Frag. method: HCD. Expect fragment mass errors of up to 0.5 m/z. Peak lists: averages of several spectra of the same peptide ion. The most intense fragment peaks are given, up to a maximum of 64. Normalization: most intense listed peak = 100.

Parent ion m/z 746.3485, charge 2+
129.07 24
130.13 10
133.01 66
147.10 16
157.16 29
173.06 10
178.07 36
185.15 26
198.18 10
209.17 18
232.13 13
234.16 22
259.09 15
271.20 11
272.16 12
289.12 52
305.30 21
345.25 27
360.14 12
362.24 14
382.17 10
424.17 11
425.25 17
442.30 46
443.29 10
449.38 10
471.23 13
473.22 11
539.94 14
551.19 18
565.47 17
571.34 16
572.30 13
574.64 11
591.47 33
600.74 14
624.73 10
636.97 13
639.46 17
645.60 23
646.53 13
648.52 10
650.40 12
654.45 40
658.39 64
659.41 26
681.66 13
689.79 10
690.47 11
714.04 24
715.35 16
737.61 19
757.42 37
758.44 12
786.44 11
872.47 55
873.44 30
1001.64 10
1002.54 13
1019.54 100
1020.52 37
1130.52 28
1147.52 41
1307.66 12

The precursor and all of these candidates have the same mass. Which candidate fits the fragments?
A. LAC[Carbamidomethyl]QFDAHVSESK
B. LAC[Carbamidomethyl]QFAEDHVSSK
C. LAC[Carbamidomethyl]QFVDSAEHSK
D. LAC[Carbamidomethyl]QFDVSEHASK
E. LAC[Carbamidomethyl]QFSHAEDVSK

D: LAC[Carbamidomethyl]QFDVSEHASK. Matched b and y ions by option: 14 for A, 12 for B, 14 for C, 17 for D and 13 for E.

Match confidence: near certain, 99%
Marked peaks: 129.07 y1-H2O; 147.10 y1; 157.16 a2; 185.15 b2; 234.16 y2; 305.30 y3; 345.25 b3; 425.25 y4-NH3; 442.30 y4; 443.29 y4 M+1; 473.22 b4; 571.34 y5; 654.45 y11 2+; 658.39 y6; 659.41 y6 M+1; 689.79 y12 2+; 737.61 parent-H2O 2+; 757.42 y7; 758.44 y7 M+1; 872.47 y8; 873.44 y8 M+1; 1002.54 y9-NH3; 1019.54 y9; 1020.52 y9 M+1; 1130.52 y10-NH3; 1147.52 y10; 1307.66 y11